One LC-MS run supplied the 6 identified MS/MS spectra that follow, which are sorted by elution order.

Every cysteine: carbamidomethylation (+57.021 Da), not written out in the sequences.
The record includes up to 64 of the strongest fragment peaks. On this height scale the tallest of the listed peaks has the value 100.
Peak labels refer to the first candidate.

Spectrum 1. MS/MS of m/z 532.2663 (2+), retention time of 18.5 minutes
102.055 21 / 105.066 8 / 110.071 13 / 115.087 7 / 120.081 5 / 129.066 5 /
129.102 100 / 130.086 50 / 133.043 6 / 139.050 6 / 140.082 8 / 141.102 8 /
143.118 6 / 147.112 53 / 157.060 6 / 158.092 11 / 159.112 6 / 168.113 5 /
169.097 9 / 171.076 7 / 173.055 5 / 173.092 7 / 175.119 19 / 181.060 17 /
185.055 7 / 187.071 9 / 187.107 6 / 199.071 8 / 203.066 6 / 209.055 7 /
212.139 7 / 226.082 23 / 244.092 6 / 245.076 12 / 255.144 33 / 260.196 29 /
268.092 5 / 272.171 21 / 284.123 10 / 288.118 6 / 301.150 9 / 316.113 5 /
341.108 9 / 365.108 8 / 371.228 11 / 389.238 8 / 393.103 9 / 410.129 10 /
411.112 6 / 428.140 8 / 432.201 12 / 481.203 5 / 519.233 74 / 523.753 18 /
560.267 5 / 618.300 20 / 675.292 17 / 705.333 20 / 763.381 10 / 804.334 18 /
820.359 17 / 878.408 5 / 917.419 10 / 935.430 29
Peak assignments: 147.112: y1 +K; 260.196: y2 +L; 389.238: y3 +E; 763.381: y7; 878.408: y8 +D; 935.430: y9 +G; 301.150: b3 +KGD; 560.267: b6 +STA; 675.292: b7 +D; 804.334: b8 +E; 917.419: b9 +L; 129.102: y1-H2O; 130.086: y1-NH3; 371.228: y3-H2O; 168.113: b2-H2O; 169.097: b2-NH3; 284.123: b3-NH3; 523.753: precursor-NH3²⁺; 288.118: TAD internal; 316.113: ADE internal; 102.055: imm(E)
Sequences that fit:
#1 KGDSTADELK (confidence 95%)
Mods: none
Chemical formula: C43H74N12O19
Precursor error: -1.2 ppm
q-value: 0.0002
Protein match: 60S ribosomal protein L13 (bma-rpl-13, A0A1S0T0D4)

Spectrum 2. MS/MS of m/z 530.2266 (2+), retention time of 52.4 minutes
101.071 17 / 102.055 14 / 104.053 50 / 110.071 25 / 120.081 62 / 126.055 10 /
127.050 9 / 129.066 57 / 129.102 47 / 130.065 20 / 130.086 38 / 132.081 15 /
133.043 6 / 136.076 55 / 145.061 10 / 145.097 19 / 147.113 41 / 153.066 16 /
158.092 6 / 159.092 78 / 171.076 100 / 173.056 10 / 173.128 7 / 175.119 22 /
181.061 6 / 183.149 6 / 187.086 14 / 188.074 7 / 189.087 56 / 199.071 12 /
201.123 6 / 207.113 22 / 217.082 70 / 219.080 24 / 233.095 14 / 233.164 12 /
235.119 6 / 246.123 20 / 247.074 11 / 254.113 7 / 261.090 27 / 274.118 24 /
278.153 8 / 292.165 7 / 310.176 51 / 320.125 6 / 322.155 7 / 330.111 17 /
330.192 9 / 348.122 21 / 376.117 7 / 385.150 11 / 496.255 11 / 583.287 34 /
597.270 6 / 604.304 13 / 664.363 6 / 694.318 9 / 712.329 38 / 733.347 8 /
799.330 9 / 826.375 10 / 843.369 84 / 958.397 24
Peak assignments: 147.113: y1 +K; 310.176: y2 +Y; 496.255: y3 +W; 583.287: y4 +S; 712.329: y5 +E; 843.369: y6 +M; 958.397: y7 +D; 217.082: b2 +TD; 348.122: b3 +M; 129.102: y1-H2O; 130.086: y1-NH3; 292.165: y2-H2O; 694.318: y5-H2O; 199.071: b2-H2O; 330.111: b3-H2O; 189.087: a2; 320.125: a3; 219.080: DM-CO internal; 233.095: ME-CO internal; 246.123: SW-CO internal; 247.074: DM internal; 261.090: ME internal; 274.118: SW internal; 376.117: DME internal; 102.055: imm(E); 104.053: imm(M); 136.076: imm(Y); 159.092: imm(W)
Sequences that fit:
#1 TDMESWYK (confidence 99%)
Mods: none
Chemical formula: C47H66N10O16S
Precursor error: +0.7 ppm
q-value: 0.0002

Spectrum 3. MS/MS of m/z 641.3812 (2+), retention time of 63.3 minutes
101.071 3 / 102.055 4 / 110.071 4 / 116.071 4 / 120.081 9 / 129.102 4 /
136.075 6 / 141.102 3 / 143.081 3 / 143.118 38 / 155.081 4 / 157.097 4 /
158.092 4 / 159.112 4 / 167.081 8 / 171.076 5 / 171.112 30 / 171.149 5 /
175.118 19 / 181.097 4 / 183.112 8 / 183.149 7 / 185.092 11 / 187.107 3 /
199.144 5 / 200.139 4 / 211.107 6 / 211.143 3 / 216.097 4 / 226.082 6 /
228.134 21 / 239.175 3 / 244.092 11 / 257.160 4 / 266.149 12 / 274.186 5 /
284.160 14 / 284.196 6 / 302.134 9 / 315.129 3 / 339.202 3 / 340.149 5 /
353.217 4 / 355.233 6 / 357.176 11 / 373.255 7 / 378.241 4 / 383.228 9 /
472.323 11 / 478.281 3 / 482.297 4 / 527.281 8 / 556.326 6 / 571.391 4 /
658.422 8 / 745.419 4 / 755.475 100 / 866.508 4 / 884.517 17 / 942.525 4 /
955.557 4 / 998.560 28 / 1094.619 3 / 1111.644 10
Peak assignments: 175.118: y1 +R; 274.186: y2 +V; 373.255: y3 +V; 472.323: y4 +V; 571.391: y5 +V; 658.422: y6 +S; 755.475: y7 +P; 378.241: y7²⁺; 884.517: y8 +E; 998.560: y9 +N; 1111.644: y10 +L; 556.326: y10²⁺; 171.112: b2 +AV; 284.196: b3 +L; 527.281: b5 +NE; 158.092: y1-NH3; 257.160: y2-NH3; 866.508: y8-H2O; 1094.619: y10-NH3; 143.118: a2; 157.097: PS-CO internal; 159.112: SV-CO internal; 167.081: PS-H2O internal; 171.149: VV-CO internal; 185.092: PS internal; 187.107: SV internal; 199.144: VV internal; 200.139: LN-CO internal; 216.097: NE-CO internal; 226.082: NE-H2O internal; 228.134: LN internal; 244.092: NE internal; 266.149: PSV-H2O internal; 284.160: PSV internal; 357.176: LNE internal; 383.228: PSVV internal; 482.297: PSVVV internal; 102.055: imm(E)
Sequences that fit:
#1 AVLNEPSVVVVR (confidence 99%)
Mods: none
Chemical formula: C57H100N16O17
Precursor error: +2.0 ppm
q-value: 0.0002

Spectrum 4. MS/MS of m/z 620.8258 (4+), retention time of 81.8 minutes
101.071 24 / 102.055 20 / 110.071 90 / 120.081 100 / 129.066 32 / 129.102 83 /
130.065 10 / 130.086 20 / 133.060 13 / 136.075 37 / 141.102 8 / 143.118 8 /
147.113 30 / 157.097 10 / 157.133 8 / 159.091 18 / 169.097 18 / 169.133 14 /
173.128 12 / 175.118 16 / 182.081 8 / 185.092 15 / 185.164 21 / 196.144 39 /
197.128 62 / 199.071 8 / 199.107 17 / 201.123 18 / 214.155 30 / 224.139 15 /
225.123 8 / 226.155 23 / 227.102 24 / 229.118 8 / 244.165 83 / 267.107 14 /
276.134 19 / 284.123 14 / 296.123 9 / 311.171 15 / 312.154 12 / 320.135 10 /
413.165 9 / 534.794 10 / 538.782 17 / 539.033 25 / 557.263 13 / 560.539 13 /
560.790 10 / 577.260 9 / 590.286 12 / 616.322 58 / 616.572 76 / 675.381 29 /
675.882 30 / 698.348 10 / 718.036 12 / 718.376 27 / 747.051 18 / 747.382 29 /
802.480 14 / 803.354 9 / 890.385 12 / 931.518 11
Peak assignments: 147.113: y1 +K; 244.165: y2 +P; 802.480: y7; 931.518: y8 +E; 534.794: y9²⁺ +H; 675.381: y12²⁺ +PAL; 718.036: y19³⁺; 538.782: y19⁴⁺; 747.051: y20³⁺ +S; 560.539: y20⁴⁺; 129.102: y1-H2O; 130.086: y1-NH3; 226.155: y2-H2O; 224.139: b2-H2O; 225.123: b2-NH3; 311.171: b3-H2O; 312.154: b3-NH3; 557.263: b10-H2O²⁺; 698.348: b13-NH3²⁺; 101.071: a1; 214.155: a2; 616.322: precursor-H2O⁴⁺; 616.572: precursor-NH3⁴⁺; 141.102: PA-CO internal; 157.097: SP-CO internal; 169.097: PA internal; 173.128: IS-CO internal; 185.092: SP internal; 199.107: PE-CO internal; 201.123: IS internal; 227.102: PE internal; 267.107: HE internal; 276.134: FQ internal; 284.123: PEG internal; 413.165: PEGE internal; 102.055: imm(E); 110.071: imm(H); 120.081: imm(F); 539.033: y19⁴⁺ iso1; 560.790: y20⁴⁺ iso1; 675.882: y12²⁺ iso1; 718.376: y19³⁺ iso1; 747.382: y20³⁺ iso1
Sequences that fit:
#1 QISPEGEKFDPALHEAVFQIPK (confidence 90%)
Mods: none
Chemical formula: C114H174N28O34
Precursor error: -0.3 ppm
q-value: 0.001
Protein match: GrpE protein homolog (Bm2566, A0A0H5S2D7)

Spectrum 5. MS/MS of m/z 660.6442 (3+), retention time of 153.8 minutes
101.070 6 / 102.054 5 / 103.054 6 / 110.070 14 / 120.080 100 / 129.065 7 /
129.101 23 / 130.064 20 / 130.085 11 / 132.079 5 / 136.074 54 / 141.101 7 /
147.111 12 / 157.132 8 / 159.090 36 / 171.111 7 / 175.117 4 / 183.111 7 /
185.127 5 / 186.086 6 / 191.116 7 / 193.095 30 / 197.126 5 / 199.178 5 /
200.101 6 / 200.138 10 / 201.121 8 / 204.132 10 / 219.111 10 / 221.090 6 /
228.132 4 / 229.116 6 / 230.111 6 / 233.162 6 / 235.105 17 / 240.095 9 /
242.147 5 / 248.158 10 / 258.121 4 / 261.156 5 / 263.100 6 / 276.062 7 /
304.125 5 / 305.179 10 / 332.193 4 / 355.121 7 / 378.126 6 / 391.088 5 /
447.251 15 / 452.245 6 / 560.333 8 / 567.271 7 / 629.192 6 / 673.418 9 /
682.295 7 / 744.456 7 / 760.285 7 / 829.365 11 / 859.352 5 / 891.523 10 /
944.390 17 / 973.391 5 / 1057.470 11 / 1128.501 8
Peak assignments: 147.111: y1 +K; 204.132: y2 +G; 305.179: y3 +T; 452.245: y4 +F; 567.271: y5 +D; 682.295: y6 +D; 829.365: y7 +F; 944.390: y8 +D; 1057.470: y9 +L; 1128.501: y10 +A; 221.090: b2 +GY; 129.101: y1-H2O; 130.085: y1-NH3; 193.095: a2; 101.070: GA-CO internal; 129.065: GA internal; 157.132: AL-CO internal; 185.127: AL internal; 186.086: GGA internal; 191.116: AF-CO internal; 201.121: LD-CO internal; 219.111: AF internal; 229.116: LD internal; 233.162: FI-CO internal; 235.105: DF-CO internal; 258.121: WA internal; 261.156: FI internal; 263.100: DF internal; 332.193: AFI internal; 378.126: DFD internal; 120.080: imm(F); 136.074: imm(Y); 159.090: imm(W)
Sequences that fit:
#1 GYGGAFIWALDFDDFTGK (confidence 99%)
Mods: none
Chemical formula: C95H126N20O27
Precursor error: +0.3 ppm
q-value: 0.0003
Probable second peptide in the scan: QQDCDLVNIFALLGAATK [z=3] - 248.158: y2; 447.251: y5; 560.333: y6; 673.418: y7; 744.456: y8; 760.285: b6; 859.352: b7; 891.523: y9; 973.391: b8

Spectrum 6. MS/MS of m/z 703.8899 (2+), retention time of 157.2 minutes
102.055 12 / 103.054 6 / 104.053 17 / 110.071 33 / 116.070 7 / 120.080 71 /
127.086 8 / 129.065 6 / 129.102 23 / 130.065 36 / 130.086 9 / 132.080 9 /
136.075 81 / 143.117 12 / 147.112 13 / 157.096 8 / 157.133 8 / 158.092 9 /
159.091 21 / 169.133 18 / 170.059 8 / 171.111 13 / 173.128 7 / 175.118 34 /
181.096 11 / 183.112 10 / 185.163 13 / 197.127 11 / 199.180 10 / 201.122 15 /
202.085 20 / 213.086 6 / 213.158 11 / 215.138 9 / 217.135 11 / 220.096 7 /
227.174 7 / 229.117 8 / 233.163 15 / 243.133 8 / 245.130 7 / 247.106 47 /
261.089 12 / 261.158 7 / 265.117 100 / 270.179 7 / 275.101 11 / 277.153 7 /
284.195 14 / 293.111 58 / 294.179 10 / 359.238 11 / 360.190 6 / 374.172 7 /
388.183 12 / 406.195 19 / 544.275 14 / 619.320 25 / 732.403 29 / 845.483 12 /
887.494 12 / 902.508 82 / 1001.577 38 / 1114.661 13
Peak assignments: 175.118: y1 +R; 359.238: y3 +IA; 619.320: y5 +ME; 732.403: y6 +L; 845.483: y7 +L; 902.508: y8 +G; 1001.577: y9 +V; 1114.661: y10 +L; 293.111: b2 +EY; 406.195: b3 +L; 158.092: y1-NH3; 275.101: b2-H2O; 388.183: b3-H2O; 544.275: b5-H2O; 102.055: a1; 265.117: a2; 129.102: VG-CO internal; 143.117: GL-CO internal; 157.096: VG internal; 171.111: GL internal; 185.163: LV-CO internal; 199.180: LL-CO internal; 213.158: LV internal; 215.138: EI-CO internal; 217.135: LM-CO internal; 227.174: LL internal; 243.133: EI internal; 245.130: LM internal; 261.089: ME internal; 270.179: LVG internal; 277.153: YL internal; 284.195: GLL internal; 374.172: LME internal; 104.053: imm(M); 136.075: imm(Y)
Sequences that fit:
#1 EYLVGLLMEIAR (confidence 99%)
Mods: none
Chemical formula: C64H107N15O18S
Precursor error: +0.9 ppm
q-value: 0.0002
Protein match: Coatomer subunit alpha (bma-copa-1, A0A0H5S3R0)

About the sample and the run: Material from Brugia malayi was analysed. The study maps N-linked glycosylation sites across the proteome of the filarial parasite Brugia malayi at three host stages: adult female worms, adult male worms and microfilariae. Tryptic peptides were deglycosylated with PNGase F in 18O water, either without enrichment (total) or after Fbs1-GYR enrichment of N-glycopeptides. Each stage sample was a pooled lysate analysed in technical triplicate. Experimental condition: material: microfilariae; time: microfilariae; treatment: PNGase F deglycosylation in 18O water; extract: total tryptic peptides (no enrichment). The peptides come from proteins digested with trypsin. Tandem mass spectra were obtained on Q Exactive by means of HCD fragmentation.